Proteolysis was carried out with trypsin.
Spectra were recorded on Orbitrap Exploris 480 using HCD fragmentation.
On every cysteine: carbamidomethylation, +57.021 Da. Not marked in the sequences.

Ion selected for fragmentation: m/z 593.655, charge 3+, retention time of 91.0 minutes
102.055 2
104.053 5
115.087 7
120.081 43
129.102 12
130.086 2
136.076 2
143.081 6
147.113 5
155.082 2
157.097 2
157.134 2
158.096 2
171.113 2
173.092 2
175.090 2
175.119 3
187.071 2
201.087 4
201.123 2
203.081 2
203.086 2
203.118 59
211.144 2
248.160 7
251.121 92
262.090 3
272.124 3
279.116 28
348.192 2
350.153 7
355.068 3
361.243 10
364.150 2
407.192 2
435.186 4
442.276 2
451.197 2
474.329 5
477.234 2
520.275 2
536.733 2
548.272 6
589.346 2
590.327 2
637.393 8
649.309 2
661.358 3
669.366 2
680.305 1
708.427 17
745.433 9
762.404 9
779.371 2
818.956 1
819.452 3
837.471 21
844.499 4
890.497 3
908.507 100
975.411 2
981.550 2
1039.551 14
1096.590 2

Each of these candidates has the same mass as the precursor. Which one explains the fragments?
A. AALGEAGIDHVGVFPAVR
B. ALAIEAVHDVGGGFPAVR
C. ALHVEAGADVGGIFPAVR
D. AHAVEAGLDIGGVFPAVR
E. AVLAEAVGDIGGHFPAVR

A

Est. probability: 99%
Marked peaks: Imm-F at 120.081, y7 at 745.433, y15^2 at 762.404, a2 at 115.087, b2 at 143.081, y8 at 844.499, y16^2 13C at 819.452, y1 at 175.119, y4 at 442.276, y13^2 at 669.366, y5 at 589.346, y10 at 1096.590, Imm-E at 102.055, y9 at 981.550, y16^2 at 818.956
Likely also present: FMAEAYILTK [z=2] - y1 at 147.113, y2 at 248.160, b2 at 279.116, b3 at 350.153, y3 at 361.243, y4 at 474.329, y5 at 637.393, y6 at 708.427, y7 at 837.471, y8 at 908.507, y9 at 1039.551